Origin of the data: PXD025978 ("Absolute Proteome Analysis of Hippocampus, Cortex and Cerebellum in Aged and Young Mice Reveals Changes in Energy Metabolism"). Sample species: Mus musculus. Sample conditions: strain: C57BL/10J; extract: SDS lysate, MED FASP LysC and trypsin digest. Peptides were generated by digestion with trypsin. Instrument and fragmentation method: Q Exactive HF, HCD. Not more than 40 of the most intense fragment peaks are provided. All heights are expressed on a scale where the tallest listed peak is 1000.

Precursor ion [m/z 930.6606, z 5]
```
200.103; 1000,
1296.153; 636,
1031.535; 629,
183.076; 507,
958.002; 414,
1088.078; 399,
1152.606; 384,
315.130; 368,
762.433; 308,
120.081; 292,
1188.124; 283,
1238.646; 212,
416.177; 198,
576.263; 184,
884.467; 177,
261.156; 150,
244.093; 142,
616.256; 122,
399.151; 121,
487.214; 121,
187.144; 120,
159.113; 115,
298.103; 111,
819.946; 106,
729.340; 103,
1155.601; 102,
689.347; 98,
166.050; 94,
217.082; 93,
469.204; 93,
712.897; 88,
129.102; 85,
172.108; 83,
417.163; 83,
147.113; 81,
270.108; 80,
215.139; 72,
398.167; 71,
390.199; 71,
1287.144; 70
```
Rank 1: SVNESLNNLFITEEDYQALRTSIDAYDNFDNISLAQRLEK 60%
Observed mass: 4648.267 Da
Interpreted peaks:
120.081,immonium F
159.113,a2
129.102,y1-H2O
147.113,y1